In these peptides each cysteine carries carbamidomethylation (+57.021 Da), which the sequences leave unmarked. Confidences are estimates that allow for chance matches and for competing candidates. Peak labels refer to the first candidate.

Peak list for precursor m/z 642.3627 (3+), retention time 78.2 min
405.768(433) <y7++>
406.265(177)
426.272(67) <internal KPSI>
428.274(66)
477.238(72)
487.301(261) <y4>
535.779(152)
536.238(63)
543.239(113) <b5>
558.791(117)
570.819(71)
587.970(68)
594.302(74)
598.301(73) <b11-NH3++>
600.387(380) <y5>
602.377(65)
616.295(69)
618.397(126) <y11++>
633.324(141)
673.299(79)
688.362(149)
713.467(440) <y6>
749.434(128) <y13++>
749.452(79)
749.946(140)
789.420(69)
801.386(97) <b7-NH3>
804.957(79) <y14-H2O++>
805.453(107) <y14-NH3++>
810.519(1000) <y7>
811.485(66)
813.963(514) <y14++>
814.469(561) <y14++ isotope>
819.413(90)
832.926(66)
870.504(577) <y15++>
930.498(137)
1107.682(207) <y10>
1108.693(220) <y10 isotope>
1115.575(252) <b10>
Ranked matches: {"GQIEDFKPSIPLIQALR": "probable, 90%"}
Elemental formula: C88H145N23O25
Calculated mass: 1924.0782 Da
Matched intensity: 74%
Bonds covered: 10 of 16
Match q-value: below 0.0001
Measured neutral mass: 1924.066 Da

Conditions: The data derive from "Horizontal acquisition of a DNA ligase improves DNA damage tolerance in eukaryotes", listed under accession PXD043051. organism=Adineta vaga. Conditions of this sample: material: whole animal soluble protein extract. For digestion, trypsin was used. The instrument was timsTOF Pro.